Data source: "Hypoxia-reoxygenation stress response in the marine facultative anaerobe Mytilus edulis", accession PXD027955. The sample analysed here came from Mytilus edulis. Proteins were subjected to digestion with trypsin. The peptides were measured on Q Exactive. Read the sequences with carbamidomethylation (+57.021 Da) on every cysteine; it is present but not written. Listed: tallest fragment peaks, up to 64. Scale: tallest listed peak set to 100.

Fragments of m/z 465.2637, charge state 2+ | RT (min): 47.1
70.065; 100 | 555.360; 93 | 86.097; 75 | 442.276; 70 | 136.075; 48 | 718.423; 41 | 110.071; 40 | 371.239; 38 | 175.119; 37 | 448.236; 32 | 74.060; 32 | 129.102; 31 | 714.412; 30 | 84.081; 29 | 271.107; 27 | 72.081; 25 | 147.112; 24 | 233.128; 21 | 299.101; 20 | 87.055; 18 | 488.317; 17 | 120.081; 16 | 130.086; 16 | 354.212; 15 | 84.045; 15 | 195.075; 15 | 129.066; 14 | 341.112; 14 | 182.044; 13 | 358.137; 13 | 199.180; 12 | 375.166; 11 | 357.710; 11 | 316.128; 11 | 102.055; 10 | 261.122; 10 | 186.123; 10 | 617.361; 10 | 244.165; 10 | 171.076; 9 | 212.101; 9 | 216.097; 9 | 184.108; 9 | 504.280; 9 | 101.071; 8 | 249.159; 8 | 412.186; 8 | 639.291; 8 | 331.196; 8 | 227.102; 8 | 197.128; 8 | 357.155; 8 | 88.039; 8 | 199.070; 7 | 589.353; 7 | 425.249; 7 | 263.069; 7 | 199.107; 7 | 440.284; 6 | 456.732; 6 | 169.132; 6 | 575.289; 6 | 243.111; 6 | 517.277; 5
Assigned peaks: 175.119 -> y1, 371.239 -> y3, 442.276 -> y4, 555.360 -> y5, 718.423 -> y6, 212.101 -> b2, 375.166 -> b3, 354.212 -> y3-NH3, 425.249 -> y4-NH3, 195.075 -> b2-NH3, 357.155 -> b3-H2O, 358.137 -> b3-NH3, 87.055 -> a1, 184.108 -> a2, 169.132 -> internal PV-CO, 197.128 -> internal PV, 233.128 -> internal PY-CO, 261.122 -> internal PY, 70.065 -> P immonium, 72.081 -> V immonium, 86.097 -> L/I immonium, 136.075 -> Y immonium
Best match: NPYLAPVR (confidence 99%)
PTMs: none
Precursor error: -0.2 ppm
Share of listed intensity explained: 54%
Precursor neutral mass: 928.513 Da
Order taken from the database: N1-P2, P6-V7